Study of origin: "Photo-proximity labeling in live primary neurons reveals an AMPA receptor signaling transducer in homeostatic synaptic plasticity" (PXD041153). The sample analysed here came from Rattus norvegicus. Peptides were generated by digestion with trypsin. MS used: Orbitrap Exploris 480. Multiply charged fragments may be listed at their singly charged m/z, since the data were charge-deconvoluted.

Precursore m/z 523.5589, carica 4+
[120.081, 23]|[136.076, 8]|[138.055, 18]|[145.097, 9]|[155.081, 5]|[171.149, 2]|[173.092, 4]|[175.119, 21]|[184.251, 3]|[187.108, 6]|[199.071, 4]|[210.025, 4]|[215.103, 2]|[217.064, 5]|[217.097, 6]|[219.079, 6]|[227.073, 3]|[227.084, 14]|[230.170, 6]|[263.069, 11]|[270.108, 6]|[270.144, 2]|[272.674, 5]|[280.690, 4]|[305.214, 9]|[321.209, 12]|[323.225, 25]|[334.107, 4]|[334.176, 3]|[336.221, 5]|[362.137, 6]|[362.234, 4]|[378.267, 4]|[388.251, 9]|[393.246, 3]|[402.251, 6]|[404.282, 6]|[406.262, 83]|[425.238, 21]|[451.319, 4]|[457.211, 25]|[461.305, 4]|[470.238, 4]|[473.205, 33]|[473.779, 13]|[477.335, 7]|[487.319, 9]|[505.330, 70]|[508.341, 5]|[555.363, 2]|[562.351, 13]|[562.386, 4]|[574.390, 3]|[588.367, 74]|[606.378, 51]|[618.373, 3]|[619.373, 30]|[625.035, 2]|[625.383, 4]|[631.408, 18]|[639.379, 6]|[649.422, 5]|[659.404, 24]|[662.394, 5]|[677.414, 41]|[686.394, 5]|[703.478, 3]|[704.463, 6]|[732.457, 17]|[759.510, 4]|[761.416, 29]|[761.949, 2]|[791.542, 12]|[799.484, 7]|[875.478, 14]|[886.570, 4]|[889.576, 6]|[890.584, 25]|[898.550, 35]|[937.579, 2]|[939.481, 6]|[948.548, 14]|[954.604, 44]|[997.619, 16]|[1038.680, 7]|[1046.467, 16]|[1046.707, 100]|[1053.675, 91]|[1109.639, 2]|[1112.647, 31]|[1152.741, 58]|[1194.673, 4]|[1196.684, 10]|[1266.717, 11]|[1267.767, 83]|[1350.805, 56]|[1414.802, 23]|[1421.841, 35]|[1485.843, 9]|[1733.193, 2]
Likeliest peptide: (tmtpro)-TVTAM(ox)DVVYALK(tmtpro)R - confident
Mods: a TMTpro tag on the N-terminus, oxidation on M5 and a TMTpro tag on K12
Chemical formula: C81[13C]14H161N19[15N]4O26S
Calculated mass: 2090.2055 Da
Mass error: +0.5 ppm
Bonds covered: 10 of 12
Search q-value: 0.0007
Protein: Histone H4 (H4c2, P62804)
Residues: 81-93
Species: Rattus norvegicus
Stretches of unproven order: A10-K12
Fragment matches: 175.119 [y1], 791.542 [y4], 954.604 [y5], 1053.675 [y6], 1152.741 [y7], 1267.767 [y8], 1414.802 [y9], 1485.843 [y10], 406.262 [b1], 505.330 [b2], 606.378 [b3], 677.414 [b4], 939.481 [b6], 703.478 [y3-NH3], 937.579 [y5-NH3], 625.383 [y8-H2O^2], 1350.805 [y9-CH4SO], 1421.841 [y10-CH4SO], 487.319 [b2-H2O], 588.367 [b3-H2O], 659.404 [b4-H2O], 875.478 [b6-CH4SO], 378.267 [a1], 477.335 [a2], 649.422 [a4], 145.097 [int. TA-CO], 155.081 [int. TA-H2O], 173.092 [int. TA], 187.108 [int. DV-CO], 215.103 [int. DV], 219.079 [int. AM(ox)], 263.069 [int. M(ox)D], 334.107 [int. AM(ox)D], 334.176 [int. VYA], 362.137 [int. M(ox)DV], 136.076 [imm. Y], 305.214 [intact tag]